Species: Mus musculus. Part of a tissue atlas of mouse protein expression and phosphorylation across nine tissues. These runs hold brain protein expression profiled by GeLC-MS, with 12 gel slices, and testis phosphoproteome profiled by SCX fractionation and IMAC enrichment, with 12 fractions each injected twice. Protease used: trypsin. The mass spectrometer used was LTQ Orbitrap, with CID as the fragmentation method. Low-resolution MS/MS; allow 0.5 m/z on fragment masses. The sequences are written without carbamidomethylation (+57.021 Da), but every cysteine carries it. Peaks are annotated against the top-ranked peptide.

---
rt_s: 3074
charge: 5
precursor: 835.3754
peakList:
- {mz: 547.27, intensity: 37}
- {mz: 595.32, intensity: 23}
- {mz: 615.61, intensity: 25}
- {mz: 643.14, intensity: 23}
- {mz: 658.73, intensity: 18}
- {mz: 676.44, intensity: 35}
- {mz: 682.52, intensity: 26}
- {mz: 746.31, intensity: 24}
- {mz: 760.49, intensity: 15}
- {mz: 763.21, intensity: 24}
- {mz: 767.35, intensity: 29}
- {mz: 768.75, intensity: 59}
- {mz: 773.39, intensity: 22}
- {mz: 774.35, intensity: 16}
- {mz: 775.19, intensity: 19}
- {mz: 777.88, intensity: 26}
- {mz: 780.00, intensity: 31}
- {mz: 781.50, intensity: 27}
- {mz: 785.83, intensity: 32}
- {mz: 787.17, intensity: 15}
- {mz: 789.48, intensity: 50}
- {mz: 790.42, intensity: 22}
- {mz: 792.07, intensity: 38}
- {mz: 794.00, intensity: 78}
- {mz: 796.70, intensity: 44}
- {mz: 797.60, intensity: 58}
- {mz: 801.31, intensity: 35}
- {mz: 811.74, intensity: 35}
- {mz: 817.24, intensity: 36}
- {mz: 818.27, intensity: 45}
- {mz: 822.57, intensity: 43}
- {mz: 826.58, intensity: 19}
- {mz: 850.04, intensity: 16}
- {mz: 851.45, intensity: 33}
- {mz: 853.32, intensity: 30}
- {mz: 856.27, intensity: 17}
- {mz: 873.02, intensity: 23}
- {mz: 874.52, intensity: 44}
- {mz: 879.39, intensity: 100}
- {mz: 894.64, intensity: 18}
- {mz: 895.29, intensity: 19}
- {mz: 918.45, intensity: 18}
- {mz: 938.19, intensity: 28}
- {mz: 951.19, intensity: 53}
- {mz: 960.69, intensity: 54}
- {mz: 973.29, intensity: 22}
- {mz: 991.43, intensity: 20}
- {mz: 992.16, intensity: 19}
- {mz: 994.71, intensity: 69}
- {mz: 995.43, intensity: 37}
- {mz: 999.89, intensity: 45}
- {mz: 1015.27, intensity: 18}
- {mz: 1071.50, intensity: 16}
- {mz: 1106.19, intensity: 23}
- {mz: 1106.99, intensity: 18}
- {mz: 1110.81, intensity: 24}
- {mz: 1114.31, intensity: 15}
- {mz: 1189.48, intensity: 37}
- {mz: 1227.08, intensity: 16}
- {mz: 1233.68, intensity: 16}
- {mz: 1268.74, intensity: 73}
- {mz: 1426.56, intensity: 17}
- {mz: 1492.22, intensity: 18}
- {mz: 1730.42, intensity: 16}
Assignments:
* 547.27 = y5+
* 676.44 = y6+
* 763.21 = y7+
* 1189.48 = y11+
* 595.32 = y11++
* 1268.74 = b23++
* 746.31 = y7-NH3+
* 826.58 = b9-H3PO4+
* 992.16 = b19-H3PO4++
Rank 1: VAPPPPALT[Phospho]PDS[Phospho]QTVDSSCKTPEVSFLPEEASEDTGVR with an M+2 precursor
Certainty: 0.10
Other possibilities: VAPPPPALT[Phospho]PDSQTVDSSCKT[Phospho]PEVSFLPEEASEDTGVR with an M+2 precursor, probability 0.10; VAPPPPALT[Phospho]PDSQTVDS[Phospho]SCKTPEVSFLPEEASEDTGVR with an M+2 precursor, probability 0.05; VAPPPPALT[Phospho]PDSQT[Phospho]VDSSCKTPEVSFLPEEASEDTGVR with an M+2 precursor, probability 0.05